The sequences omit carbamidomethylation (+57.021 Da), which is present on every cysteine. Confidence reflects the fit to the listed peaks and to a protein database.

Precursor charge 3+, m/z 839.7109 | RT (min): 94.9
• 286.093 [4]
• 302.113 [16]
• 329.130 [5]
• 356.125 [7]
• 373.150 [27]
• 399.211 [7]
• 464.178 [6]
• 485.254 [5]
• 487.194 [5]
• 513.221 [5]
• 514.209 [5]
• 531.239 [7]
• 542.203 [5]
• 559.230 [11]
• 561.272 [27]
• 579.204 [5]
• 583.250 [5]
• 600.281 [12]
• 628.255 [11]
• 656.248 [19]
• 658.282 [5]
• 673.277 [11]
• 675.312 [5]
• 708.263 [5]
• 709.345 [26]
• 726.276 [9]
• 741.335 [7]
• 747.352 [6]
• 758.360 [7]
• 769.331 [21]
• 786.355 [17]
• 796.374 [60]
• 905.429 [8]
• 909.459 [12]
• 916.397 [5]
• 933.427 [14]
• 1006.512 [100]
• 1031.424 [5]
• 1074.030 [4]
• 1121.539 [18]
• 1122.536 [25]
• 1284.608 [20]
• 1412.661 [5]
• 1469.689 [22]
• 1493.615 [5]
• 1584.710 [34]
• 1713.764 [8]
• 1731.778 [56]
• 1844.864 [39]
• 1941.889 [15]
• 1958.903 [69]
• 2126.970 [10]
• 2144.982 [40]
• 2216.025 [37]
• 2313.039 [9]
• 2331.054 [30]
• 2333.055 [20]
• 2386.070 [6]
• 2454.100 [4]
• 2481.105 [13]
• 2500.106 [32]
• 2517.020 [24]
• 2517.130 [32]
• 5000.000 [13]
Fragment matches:
ion	m/z
y3 +SHR	399.21
y5 +FY	709.35
y6 +S	796.37
y7 +I	909.46
y8 +P	1006.51
y9 +D	1121.54
y9²⁺	561.27
y10 +Y	1284.61
y11 +Q	1412.66
y12 +G	1469.69
y13 +D	1584.71
y14 +F	1731.78
y15 +L	1844.86
y16 +N	1958.90
y17 +W	2144.98
y18 +A	2216.03
y19 +D	2331.05
b2 +WD	302.11
b3 +A	373.15
b4 +W	559.23
b5 +N	673.28
b6 +L	786.36
b7 +F	933.43
y14-H2O	1713.76
y16-NH3	1941.89
y17-H2O	2126.97
y19-H2O	2313.04
b5-NH3	656.25
b6-NH3	769.33
b7-NH3	916.40
b8-NH3	1031.42
b12-H2O	1493.62
a4	531.24
a6	758.36
a7	905.43
p	2517.13
DGQY internal	464.18
AWNL internal	485.25
DAWN internal	487.19
y9 M+1	1122.54
Candidate peptides:
- WDAWNLFDGQYDPISFYSHR [high]
Bond coverage: 16 of 19
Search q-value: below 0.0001
Source protein: Alpha-L-fucosidase (EDS130_LOCUS39495, A0A815K9J9)
Protein positions: 35-54
Residues whose order the peaks leave open: F16-Y17, S18-R20

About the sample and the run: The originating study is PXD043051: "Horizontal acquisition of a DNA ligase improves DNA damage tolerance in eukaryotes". In terms of species, the sample is from Adineta vaga. Recorded for this sample: material: whole animal soluble protein extract. The peptides come from proteins digested with trypsin. The instrument used was timsTOF Pro.